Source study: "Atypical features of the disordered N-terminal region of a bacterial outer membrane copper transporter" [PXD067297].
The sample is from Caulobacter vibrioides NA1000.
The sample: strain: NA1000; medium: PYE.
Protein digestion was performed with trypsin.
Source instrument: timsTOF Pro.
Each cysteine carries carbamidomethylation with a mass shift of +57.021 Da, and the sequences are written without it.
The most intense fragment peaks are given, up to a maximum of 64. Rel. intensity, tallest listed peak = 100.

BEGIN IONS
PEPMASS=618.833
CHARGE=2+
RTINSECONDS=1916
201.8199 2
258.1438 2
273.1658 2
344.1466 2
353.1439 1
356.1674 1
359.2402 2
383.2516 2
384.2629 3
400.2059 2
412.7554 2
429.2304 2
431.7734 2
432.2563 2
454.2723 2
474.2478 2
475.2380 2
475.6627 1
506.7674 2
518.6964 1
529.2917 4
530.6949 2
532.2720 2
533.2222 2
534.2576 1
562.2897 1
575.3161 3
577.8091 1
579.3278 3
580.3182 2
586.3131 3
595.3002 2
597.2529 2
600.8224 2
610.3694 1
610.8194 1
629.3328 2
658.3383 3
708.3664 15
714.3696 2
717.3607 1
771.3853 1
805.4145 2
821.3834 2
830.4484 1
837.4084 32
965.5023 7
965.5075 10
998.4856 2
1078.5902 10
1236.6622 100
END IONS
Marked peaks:
| m/z | ion |
|---|---|
| 432.2563 | y4 |
| 579.3278 | y5 |
| 708.3664 | y6 |
| 837.4084 | y7 |
| 965.5075 | y8 |
| 1078.5902 | y9 |
| 575.3161 | y10 2+ |
| 529.2917 | b5 |
| 658.3383 | b6 |
| 805.4145 | b7 |
| 475.2380 | b9 2+ |
| 562.2897 | y5-NH3 |
| 474.2478 | y8-H2O 2+ |
| 1236.6622 | precursor |
| 258.1438 | int. GSL |
| 534.2576 | int. KEEF |
Rank 1: SALKEEFGSLR
Probability correct: 99%
Chemical formula: C54H89N15O18 | Theoretical neutral mass: 1235.6510 Da | Matched intensity: 74% | Source protein: Ribosome-recycling factor (frr, B8GWS0) | Taxon: Caulobacter vibrioides | Observed mass: 1235.651 Da | Specificity: one end was not made by the enzyme | Order taken from the database: G8-S9, L10-R11